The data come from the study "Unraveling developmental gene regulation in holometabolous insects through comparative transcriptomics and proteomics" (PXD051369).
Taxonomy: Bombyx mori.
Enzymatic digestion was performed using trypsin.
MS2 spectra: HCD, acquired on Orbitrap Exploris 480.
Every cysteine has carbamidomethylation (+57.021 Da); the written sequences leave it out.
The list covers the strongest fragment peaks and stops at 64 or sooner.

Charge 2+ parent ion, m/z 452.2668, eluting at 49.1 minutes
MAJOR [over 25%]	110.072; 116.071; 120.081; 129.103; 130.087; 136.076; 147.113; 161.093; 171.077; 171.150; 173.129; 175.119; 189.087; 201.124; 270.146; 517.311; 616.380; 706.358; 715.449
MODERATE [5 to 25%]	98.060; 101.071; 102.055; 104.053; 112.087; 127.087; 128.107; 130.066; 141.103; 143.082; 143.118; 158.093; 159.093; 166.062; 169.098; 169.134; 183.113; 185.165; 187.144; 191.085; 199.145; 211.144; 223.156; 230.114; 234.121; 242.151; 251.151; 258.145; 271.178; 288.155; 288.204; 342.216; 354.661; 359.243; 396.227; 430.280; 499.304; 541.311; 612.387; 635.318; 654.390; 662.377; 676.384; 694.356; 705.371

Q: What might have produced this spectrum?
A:
* STVVSAALR 99%

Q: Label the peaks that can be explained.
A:
mz,ion
175.119,y1
288.204,y2
359.243,y3
430.280,y4
517.311,y5
616.380,y6
715.449,y7
189.087,b2
288.155,b3
158.093,y1-17
271.178,y2-17
342.216,y3-17
499.304,y5-18
171.077,b2-18
270.146,b3-18
161.093,a2
230.114,internal-SAA
258.145,internal-VSA
112.087,Imm-R-17